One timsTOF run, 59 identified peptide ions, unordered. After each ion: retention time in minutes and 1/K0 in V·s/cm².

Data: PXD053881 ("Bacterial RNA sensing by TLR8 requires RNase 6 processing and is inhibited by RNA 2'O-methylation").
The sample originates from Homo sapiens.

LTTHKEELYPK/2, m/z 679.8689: 9.7 min, 1/K0 1.019
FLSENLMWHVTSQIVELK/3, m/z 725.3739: 87.0 min, 1/K0 0.958
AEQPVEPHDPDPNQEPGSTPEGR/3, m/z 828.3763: 23.7 min, 1/K0 0.888
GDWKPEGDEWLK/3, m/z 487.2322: 49.4 min, 1/K0 0.782
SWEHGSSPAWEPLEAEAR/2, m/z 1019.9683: 57.4 min, 1/K0 1.149
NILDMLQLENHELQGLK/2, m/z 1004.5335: 86.4 min, 1/K0 1.235
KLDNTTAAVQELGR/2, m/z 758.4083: 31.5 min, 1/K0 1.013
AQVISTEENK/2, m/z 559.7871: 9.5 min, 1/K0 0.879
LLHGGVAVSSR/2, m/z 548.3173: 12.5 min, 1/K0 0.892
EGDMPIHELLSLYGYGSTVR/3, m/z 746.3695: 86.2 min, 1/K0 0.911
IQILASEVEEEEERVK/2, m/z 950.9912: 59.9 min, 1/K0 1.216
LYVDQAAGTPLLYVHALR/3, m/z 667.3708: 75.7 min, 1/K0 0.910
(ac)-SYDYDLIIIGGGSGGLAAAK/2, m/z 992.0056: 86.3 min, 1/K0 1.303
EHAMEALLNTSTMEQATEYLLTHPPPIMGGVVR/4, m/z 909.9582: 94.0 min, 1/K0 1.070
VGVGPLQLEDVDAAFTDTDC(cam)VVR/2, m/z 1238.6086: 87.1 min, 1/K0 1.326
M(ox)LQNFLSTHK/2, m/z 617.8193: 28.4 min, 1/K0 0.919
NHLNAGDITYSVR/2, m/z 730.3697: 31.8 min, 1/K0 0.981
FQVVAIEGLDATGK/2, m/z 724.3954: 70.7 min, 1/K0 0.997
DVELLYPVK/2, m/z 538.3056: 63.7 min, 1/K0 0.862
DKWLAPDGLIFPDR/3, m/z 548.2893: 77.4 min, 1/K0 0.834
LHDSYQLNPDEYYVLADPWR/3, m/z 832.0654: 82.0 min, 1/K0 0.932
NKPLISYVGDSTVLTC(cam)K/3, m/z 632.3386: 60.3 min, 1/K0 0.931
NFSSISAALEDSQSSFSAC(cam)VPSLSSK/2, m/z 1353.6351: 84.2 min, 1/K0 1.364
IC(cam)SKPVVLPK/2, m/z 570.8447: 20.3 min, 1/K0 0.945
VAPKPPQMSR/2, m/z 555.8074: 11.5 min, 1/K0 0.934
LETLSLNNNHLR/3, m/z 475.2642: 36.7 min, 1/K0 0.779
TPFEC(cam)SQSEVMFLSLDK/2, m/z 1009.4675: 81.0 min, 1/K0 1.166
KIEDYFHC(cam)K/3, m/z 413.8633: 24.3 min, 1/K0 0.707
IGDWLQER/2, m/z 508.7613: 45.3 min, 1/K0 0.835
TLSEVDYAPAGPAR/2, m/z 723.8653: 38.1 min, 1/K0 0.973
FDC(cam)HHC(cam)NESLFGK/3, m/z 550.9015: 23.5 min, 1/K0 0.821
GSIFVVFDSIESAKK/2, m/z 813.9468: 77.9 min, 1/K0 1.102
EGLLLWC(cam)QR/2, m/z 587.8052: 68.6 min, 1/K0 0.894
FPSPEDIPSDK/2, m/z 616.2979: 44.0 min, 1/K0 0.891
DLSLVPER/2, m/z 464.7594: 45.6 min, 1/K0 0.809
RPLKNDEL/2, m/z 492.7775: 8.3 min, 1/K0 0.839
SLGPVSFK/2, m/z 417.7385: 24.1 min, 1/K0 0.752
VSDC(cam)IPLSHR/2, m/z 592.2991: 20.0 min, 1/K0 0.913
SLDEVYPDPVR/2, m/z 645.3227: 47.6 min, 1/K0 0.925
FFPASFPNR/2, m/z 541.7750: 54.7 min, 1/K0 0.844
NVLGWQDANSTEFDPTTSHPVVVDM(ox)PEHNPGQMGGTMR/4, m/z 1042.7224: 71.6 min, 1/K0 0.947
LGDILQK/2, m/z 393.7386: 33.8 min, 1/K0 0.725
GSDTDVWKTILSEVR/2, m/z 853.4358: 69.6 min, 1/K0 1.166
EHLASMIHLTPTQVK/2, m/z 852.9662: 44.6 min, 1/K0 1.082
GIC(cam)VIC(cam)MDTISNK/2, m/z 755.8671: 61.5 min, 1/K0 1.024
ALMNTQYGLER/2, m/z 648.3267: 41.8 min, 1/K0 0.945
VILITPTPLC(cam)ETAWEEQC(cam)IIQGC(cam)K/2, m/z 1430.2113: 86.8 min, 1/K0 1.371
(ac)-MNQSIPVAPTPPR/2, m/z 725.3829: 63.5 min, 1/K0 0.990
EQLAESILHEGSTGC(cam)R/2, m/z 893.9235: 45.6 min, 1/K0 1.140
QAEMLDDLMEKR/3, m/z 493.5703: 52.9 min, 1/K0 0.791
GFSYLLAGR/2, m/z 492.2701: 57.4 min, 1/K0 0.819
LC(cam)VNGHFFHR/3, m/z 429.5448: 28.5 min, 1/K0 0.728
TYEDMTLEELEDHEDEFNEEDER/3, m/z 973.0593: 73.2 min, 1/K0 0.969
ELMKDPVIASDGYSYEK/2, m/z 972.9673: 49.9 min, 1/K0 1.173
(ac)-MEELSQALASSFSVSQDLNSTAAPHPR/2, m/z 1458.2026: 93.5 min, 1/K0 1.506
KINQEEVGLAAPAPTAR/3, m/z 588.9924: 31.9 min, 1/K0 0.939
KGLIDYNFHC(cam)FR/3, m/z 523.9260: 51.6 min, 1/K0 0.821
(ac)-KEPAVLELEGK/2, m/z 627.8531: 45.5 min, 1/K0 0.912
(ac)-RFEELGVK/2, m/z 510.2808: 38.0 min, 1/K0 0.860